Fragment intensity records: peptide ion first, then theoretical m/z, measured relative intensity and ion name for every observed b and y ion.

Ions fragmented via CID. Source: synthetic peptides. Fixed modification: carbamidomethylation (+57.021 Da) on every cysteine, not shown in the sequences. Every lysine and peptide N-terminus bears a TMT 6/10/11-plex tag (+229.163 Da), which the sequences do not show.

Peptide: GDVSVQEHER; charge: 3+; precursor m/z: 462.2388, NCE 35
175.119	179	y1+
221.114	134	y3++
285.635	89	y4++
287.192	15	b1+
304.162	134	y2+
349.664	164	y5++
399.199	358	y6++
402.219	298	b2+
441.220	462	y3+
442.715	298	y7++
492.249	313	y8++
501.287	239	b3+
541.277	149	b8++
549.762	30	y9++
570.263	999	y4+
588.319	731	b4+
605.799	194	b9++
687.387	373	b5+
698.322	477	y5+
797.390	45	y6+
815.446	30	b6+
944.489	45	b7+

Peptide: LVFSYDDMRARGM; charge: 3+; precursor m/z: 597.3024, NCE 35
295.663	250	y5++
343.254	40	b1+
361.183	999	y6++
363.181	10	y3+
418.697	200	y7++
434.218	50	y4+
442.323	70	b2+
476.210	10	y8++
557.742	10	y9++
589.391	40	b3+
590.319	10	y5+
674.792	40	y11++
676.423	80	b4+
678.845	20	b9++
714.363	10	b10++
721.360	10	y6+
724.326	60	y12++
839.486	10	b5+
954.513	130	b6+
1069.540	310	b7+

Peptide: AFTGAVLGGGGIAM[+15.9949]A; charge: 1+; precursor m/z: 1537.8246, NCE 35
448.276	30	b2+
549.323	70	b3+
606.345	160	b4+
649.297	110	y8+
677.382	410	b5+
762.381	50	y9+
776.450	649	b6+
861.450	50	y10+
889.534	709	b7+
946.556	260	b8+
989.508	20	y12+
1003.577	230	b9+
1060.599	270	b10+
1090.556	20	y13+
1117.620	470	b11+
1230.704	999	b12+
1237.625	40	y14+
1301.741	809	b13+
1448.777	390	b14+

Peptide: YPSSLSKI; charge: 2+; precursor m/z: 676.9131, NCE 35
345.242	10	y4++
393.234	410	b1+
480.800	30	y7++
489.360	50	y2+
490.286	20	b2+
576.392	120	y3+
577.318	50	b3+
611.366	330	b7++
664.350	20	b4+
689.476	30	y4+
776.508	50	y5+
777.434	40	b5+
863.540	30	y6+
864.466	40	b6+
960.593	999	y7+